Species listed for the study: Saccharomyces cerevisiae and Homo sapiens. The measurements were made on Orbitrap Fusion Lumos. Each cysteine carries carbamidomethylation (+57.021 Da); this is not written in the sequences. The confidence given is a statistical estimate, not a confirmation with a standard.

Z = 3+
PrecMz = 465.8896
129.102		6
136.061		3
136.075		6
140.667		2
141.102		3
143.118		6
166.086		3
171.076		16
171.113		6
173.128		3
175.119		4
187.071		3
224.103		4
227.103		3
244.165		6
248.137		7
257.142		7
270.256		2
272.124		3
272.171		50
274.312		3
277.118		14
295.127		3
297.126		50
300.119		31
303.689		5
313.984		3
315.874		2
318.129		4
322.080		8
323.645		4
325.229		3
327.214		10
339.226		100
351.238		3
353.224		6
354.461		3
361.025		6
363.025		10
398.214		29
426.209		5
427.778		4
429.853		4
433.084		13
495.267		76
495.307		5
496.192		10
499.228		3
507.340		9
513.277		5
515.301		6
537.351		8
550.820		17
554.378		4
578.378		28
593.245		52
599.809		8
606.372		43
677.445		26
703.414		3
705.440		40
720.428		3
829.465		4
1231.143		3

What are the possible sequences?
VARPLS[+79.9663]VPGS[+79.9663]PR (confidence 99%)

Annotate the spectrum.
a2 at 143.118 | b2 at 171.113 | y1 at 175.119 | y5-H3PO4^2 at 248.137 | y2 at 272.171 | y5^2 at 297.126 | b6-H3PO4^2 at 303.689 | int PGS[+79.9663] at 322.080 | b3 at 327.214 | b7-H3PO4^2 at 353.224 | y4-H3PO4 at 398.214 | y5-H3PO4 at 495.267 | y4 at 496.192 | b5 at 537.351 | y5 at 593.245 | y11-H3PO4^2 at 599.809 | b6-H3PO4 at 606.372 | b7-H3PO4 at 705.440

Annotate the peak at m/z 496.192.
The peak at m/z 496.192 is y4: the last 4 residues (GSPR), charge 1+.

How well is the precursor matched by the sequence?
Compared with the calculated m/z (465.8897), the error amounts to -0.2 ppm.

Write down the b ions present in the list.
b2, b3 and b5.